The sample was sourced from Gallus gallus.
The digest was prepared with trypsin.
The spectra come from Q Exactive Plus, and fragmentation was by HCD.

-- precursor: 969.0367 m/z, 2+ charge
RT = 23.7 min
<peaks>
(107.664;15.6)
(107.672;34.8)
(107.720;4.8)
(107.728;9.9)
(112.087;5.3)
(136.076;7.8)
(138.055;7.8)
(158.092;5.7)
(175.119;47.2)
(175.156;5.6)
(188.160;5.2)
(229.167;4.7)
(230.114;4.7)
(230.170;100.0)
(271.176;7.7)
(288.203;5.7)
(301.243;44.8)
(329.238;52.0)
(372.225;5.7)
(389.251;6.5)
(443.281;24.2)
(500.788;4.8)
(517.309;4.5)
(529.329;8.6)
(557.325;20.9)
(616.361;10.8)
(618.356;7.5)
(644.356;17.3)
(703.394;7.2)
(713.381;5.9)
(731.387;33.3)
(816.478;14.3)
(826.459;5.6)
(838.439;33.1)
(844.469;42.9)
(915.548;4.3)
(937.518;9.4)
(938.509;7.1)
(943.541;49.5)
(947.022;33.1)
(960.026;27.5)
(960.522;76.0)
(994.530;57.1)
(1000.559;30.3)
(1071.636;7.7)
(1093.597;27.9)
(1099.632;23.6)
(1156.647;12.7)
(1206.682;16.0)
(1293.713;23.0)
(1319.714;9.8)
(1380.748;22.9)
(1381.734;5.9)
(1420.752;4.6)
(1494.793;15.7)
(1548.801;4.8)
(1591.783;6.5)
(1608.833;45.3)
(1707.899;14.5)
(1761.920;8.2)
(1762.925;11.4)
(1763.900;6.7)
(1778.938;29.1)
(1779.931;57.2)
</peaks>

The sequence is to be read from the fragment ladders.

At charge 2+, a precursor m/z of 969.0367 gives a neutral mass of 1936.059 Da.

y ions in order from the C-terminus, measured from water plus a proton (19.018):
y1 175.119: +156.101 = R
y2 288.203: +113.084 = L/I
y3 389.251: +101.048 = T
y4 517.309: +128.058 = Q
y5 618.356: +101.047 = T
y7 838.439: +220.083 = a gap consistent with G + Y
y8 937.518: +99.079 = V
y9 994.530: +57.012 = G
y10 1093.597: +99.067 = V
y11 1206.682: +113.085 = L/I
y12 1293.713: +87.031 = S
y13 1380.748: +87.035 = S
y14 1494.793: +114.045 = N
y15 1608.833: +114.040 = N
Last y ion to MH+: 328.23 = V with the terminal +229.16

b ions, from the N-terminus, starting at a proton (1.007):
b1 329.238: +328.231 = V with the terminal +229.16
b2 443.281: +114.043 = N
b3 557.325: +114.044 = N
b4 644.356: +87.031 = S
b5 731.387: +87.031 = S
b6 844.469: +113.082 = L/I
b7 943.541: +99.072 = V
b8 1000.559: +57.018 = G
b9 1099.632: +99.073 = V
b10 1156.647: +57.015 = G
b11 1319.714: +163.067 = Y
b12 1420.752: +101.038 = T

The matched peptide reads [TMT6plex]-VNNSSLVGVGYTQTLR and has a calculated mass of 1936.058 Da. Telling L from I takes more than these masses.

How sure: 0.99
Fragment annotation:
ion	m/z
imm R-17	112.087
imm Y	136.076
y(1)-17	158.092
y(1)	175.119
TQ internal	230.114
intact tag	230.170
y(2)-17	271.176
y(2)	288.203
a(1)	301.243
b(1)	329.238
y(3)-17	372.225
y(3)	389.251
b(2)	443.281
y(4)	517.309
a(3)	529.329
b(3)	557.325
a(4)	616.361
y(5)	618.356
b(4)	644.356
a(5)	703.394
b(5)-18	713.381
b(5)	731.387
a(6)	816.478
b(6)-18	826.459
y(7)	838.439
b(6)	844.469
a(7)	915.548
y(8)	937.518
b(7)	943.541
p-18^2	960.026
p-17^2	960.522
y(9)	994.530
b(8)	1000.559
a(9)	1071.636
y(10)	1093.597
b(9)	1099.632
b(10)	1156.647
y(11)	1206.682
y(12)	1293.713
b(11)	1319.714
y(13)	1380.748
b(12)	1420.752
y(14)	1494.793
y(15)	1608.833